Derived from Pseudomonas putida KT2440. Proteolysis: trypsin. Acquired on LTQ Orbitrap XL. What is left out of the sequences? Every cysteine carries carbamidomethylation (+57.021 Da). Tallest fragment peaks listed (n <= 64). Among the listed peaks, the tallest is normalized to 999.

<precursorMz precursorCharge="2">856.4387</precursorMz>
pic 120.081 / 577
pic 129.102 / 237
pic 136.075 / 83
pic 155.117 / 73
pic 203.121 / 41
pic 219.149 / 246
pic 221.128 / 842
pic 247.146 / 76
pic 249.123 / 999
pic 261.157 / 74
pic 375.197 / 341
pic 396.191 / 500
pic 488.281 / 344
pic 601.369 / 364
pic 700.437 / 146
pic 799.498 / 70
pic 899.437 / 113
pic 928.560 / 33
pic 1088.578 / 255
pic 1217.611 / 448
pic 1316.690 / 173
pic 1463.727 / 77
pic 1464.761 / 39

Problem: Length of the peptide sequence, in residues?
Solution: The peptide is 14 residues long.

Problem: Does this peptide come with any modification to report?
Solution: None.

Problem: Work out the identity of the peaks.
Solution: 261.157 (y(2)), 375.197 (y(3)), 488.281 (y(4)), 601.369 (y(5)), 700.437 (y(6)), 799.498 (y(7)), 928.560 (y(8)), 1088.578 (y(9)), 1217.611 (y(10)), 1316.690 (y(11)), 249.123 (b(2)), 396.191 (b(3)), 129.102 (y(1)-H2O), 221.128 (a(2)), 219.149 (internal FV-CO), 247.146 (internal FV), 120.081 (imm F)

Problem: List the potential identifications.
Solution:
1. TFFVECEVVLLNNK | 99%

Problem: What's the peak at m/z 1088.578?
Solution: What appears at m/z 1088.578 is y(9), namely the last 9 residues (CEVVLLNNK), charge 1+.

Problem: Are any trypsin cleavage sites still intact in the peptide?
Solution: Count: 0.

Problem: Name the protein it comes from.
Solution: Ribonuclease 3 (rnc, Q88MY5), residues 186 to 199.